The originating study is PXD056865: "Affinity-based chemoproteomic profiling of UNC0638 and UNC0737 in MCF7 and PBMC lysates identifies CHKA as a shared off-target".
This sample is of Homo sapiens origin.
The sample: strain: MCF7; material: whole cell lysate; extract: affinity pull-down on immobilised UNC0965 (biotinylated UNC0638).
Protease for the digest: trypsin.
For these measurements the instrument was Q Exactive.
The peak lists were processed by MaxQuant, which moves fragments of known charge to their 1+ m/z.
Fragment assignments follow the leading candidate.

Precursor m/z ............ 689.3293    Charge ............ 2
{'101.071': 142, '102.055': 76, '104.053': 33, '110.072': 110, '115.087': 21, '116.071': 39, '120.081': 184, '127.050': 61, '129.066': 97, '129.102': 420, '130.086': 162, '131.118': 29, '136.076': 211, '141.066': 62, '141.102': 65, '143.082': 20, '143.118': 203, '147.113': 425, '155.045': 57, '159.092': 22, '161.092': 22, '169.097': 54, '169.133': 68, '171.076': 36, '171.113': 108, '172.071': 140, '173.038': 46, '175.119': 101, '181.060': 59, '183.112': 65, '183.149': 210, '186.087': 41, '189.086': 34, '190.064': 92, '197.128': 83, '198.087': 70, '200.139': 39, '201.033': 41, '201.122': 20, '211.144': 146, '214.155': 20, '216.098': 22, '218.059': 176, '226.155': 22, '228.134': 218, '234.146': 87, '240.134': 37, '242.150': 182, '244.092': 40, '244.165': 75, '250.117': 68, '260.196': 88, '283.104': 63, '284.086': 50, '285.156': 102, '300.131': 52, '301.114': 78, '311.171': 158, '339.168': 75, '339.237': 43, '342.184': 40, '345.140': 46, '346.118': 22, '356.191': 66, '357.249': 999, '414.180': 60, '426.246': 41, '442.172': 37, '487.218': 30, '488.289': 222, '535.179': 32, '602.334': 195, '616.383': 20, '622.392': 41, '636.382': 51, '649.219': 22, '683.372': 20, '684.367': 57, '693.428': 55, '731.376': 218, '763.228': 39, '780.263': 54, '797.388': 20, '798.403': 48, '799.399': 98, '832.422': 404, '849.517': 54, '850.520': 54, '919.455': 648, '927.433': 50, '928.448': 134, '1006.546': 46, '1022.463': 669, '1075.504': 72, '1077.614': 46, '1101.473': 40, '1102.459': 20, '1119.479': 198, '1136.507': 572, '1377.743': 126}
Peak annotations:
147.11: y1
260.20: y2
357.25: y3
488.29: y4
602.33: y5
731.38: y6
832.42: y7
919.46: y8
1022.46: y9
1136.51: y10
129.07: b2
242.15: b3
356.19: b4
129.10: y1-H2O
130.09: y1-NH3
339.24: y3-H2O
1119.48: y10-NH3
339.17: b4-NH3
442.17: b5-NH3
101.07: a2
214.16: a3
143.12: internal-GL-CO
161.09: internal-ST-CO
171.08: internal-ST-H2O
171.11: internal-GL
183.15: internal-PI-CO
189.09: internal-ST
190.06: internal-NC-CO
200.14: internal-LN-CO
211.14: internal-PI
216.10: internal-EN-CO
218.06: internal-NC
228.13: internal-LN
244.09: internal-EN
285.16: internal-GLN
342.18: internal-MPI
345.14: internal-TEN
102.06: immonium E
104.05: immonium M
Top hit: AGLNCSTENMPIK
Estimated confidence: 0.99
Mods: none
Elemental formula: C56H96N16O20S2
Theoretical neutral mass: 1376.6428 Da
Error: +0.9 ppm
Backbone bonds with an ion: 11 of 12
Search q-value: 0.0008
From protein: Eukaryotic translation initiation factor 2 subunit 1 (EIF2S1, P05198)
Organism: Homo sapiens
Stretches of unproven order: A1-G2